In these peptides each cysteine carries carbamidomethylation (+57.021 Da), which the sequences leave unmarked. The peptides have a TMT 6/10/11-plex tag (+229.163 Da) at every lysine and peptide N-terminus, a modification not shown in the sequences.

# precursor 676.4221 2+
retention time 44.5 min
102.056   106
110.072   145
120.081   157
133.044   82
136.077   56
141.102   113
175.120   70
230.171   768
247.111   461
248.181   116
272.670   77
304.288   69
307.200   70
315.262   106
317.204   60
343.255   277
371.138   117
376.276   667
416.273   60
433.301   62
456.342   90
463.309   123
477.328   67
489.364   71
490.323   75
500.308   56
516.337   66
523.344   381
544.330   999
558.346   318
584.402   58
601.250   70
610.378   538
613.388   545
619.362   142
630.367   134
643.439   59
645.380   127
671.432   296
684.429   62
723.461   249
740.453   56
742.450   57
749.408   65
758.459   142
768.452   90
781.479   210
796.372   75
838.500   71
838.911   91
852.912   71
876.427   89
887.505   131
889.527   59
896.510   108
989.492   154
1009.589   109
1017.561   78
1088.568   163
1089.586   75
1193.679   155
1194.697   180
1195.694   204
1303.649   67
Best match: LLQSAFSK - almost certain
Formula: C57[13C]8H108N12[15N]2O16
Theoretical neutral mass: 1350.8277 Da
Precursor mass error: +1.5 ppm
From protein: Neuroendocrine convertase 1 (Pcsk1, P28840)
Location: 670-677
Species: Rattus norvegicus
Explained peaks: y1 at 376.276, y2 at 463.309, y3 at 610.378, y5 at 768.452, y6 at 896.510, y7 at 1009.589, b1 at 343.255, b2 at 456.342, b3 at 584.402, b4 at 671.432, b6 at 889.527, a1 at 315.262, a4 at 643.439, imm(F) at 120.081, tag ion at 230.171

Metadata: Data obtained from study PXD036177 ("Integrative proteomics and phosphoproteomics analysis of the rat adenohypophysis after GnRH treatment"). In terms of species, the sample is from Rattus norvegicus. The study asks how gonadotropin-releasing hormone (GnRH) stimulation changes protein abundance and protein phosphorylation in the rat adenohypophysis, in relation to FSH synthesis and secretion. Male rats received a GnRH analog (gonadorelin) or served as negative controls, three pooled replicates per group. Samples were TMT-labelled, combined, fractionated by high-pH HPLC and analysed for the proteome and an IMAC-enriched phosphoproteome. Conditions of this sample: material: adenohypophysis; multiplexed conditions: negative control and GnRH (gonadorelin) treated. Peptides were produced with trypsin as the protease. MS2 spectra: HCD, acquired on Q Exactive HF.